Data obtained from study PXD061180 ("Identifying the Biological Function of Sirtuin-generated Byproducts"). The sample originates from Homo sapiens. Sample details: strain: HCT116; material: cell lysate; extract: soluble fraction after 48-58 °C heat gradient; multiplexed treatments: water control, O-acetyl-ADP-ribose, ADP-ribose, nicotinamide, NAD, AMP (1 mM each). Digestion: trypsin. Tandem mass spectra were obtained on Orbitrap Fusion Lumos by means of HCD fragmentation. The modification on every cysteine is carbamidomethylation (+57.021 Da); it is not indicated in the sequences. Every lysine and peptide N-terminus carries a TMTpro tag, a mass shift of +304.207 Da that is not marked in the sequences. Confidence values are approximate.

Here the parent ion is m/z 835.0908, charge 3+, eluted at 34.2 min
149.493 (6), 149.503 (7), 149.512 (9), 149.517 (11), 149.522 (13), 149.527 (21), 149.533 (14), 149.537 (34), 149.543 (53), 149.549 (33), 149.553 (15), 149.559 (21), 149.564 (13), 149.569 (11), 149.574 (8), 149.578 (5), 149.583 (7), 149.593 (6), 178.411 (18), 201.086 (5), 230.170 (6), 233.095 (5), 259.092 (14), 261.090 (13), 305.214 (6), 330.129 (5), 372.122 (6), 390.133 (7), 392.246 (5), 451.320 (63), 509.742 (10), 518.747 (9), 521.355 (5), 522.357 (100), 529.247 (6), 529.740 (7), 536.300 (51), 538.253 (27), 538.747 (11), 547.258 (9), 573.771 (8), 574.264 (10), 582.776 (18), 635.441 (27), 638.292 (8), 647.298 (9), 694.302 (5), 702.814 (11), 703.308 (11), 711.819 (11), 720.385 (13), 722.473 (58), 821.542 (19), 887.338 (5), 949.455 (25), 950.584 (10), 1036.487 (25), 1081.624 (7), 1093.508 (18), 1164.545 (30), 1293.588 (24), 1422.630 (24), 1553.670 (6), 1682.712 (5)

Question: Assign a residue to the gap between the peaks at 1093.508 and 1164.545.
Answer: The difference is 71.037, which corresponds to alanine (A), residue mass 71.037.

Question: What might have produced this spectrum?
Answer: SGSPSDNSGAEEMEVSLAK
Confidence: 99%
Could also be: none in contention

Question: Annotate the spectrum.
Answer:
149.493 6 unassigned
149.503 7 unassigned
149.512 9 unassigned
149.517 11 unassigned
149.522 13 unassigned
149.527 21 unassigned
149.533 14 unassigned
149.537 34 unassigned
149.543 53 unassigned
149.549 33 unassigned
149.553 15 unassigned
149.559 21 unassigned
149.564 13 unassigned
149.569 11 unassigned
149.574 8 unassigned
149.578 5 unassigned
149.583 7 unassigned
149.593 6 unassigned
178.411 18 unassigned
201.086 5 internal AE
230.170 6 unassigned
233.095 5 internal EM-28
259.092 14 internal EE
261.090 13 internal EM
305.214 6 intact tag
330.129 5 internal AEE
372.122 6 internal EEM-18
390.133 7 internal EEM
392.246 5 b(1)
451.320 63 y(1)
509.742 10 unassigned
518.747 9 unassigned
521.355 5 unassigned
522.357 100 y(2)
529.247 6 unassigned
529.740 7 unassigned
536.300 51 b(3)
538.253 27 unassigned
538.747 11 unassigned
547.258 9 unassigned
573.771 8 unassigned
574.264 10 unassigned
582.776 18 unassigned
635.441 27 y(3)
638.292 8 unassigned
647.298 9 unassigned
694.302 5 unassigned
702.814 11 unassigned
703.308 11 unassigned
711.819 11 unassigned
720.385 13 b(5)
722.473 58 y(4)
821.542 19 y(5)
887.338 5 unassigned
949.455 25 b(7)
950.584 10 y(6)
1036.487 25 b(8)
1081.624 7 y(7)
1093.508 18 b(9)
1164.545 30 b(10)
1293.588 24 b(11)
1422.630 24 b(12)
1553.670 6 b(13)
1682.712 5 b(14)